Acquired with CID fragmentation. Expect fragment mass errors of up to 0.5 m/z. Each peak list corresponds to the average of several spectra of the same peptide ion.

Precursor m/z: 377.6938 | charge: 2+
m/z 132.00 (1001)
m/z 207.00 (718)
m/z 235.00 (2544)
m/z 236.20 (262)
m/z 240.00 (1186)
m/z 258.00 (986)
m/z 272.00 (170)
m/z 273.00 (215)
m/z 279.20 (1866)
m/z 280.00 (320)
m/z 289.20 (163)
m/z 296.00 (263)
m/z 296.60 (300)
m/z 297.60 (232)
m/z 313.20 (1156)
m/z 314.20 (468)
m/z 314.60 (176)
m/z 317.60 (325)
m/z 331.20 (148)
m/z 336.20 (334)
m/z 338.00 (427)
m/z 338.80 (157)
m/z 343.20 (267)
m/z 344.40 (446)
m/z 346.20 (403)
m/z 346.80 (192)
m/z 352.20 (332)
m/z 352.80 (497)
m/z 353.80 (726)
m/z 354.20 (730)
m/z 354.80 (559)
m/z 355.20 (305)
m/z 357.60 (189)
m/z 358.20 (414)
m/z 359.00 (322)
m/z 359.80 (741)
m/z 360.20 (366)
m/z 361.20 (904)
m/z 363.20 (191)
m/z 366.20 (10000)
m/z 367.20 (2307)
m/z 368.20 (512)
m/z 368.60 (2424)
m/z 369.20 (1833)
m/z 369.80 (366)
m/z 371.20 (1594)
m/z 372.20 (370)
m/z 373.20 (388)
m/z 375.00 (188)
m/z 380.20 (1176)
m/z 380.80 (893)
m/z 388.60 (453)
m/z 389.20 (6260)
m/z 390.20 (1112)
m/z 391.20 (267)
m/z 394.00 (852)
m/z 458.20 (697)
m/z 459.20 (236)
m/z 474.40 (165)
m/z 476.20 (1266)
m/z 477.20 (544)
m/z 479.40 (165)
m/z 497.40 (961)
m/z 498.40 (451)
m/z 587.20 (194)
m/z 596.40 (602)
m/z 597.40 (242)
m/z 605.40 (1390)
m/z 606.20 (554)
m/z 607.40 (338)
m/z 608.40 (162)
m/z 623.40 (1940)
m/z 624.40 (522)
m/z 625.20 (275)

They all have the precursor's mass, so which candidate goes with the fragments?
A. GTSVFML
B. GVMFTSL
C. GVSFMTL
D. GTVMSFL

D (GTVMSFL). The b and y ion matches total 3 for A, 2 for B, 3 for C and 9 for D.

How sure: almost certain
Peaks accounted for: 132.00 [y1], 240.00 [b3-18], 258.00 [b3], 279.20 [y2], 366.20 [y3], 367.20 [y3 13C], 368.60 [precursor-18(2+)], 371.20 [b4-18], 372.20 [b4-18 13C], 389.20 [b4], 390.20 [b4 13C], 458.20 [b5-18], 459.20 [b5-18 13C], 476.20 [b5], 477.20 [b5 13C], 497.40 [y4], 596.40 [y5], 597.40 [y5 13C], 605.40 [b6-18], 623.40 [b6], 624.40 [b6 13C]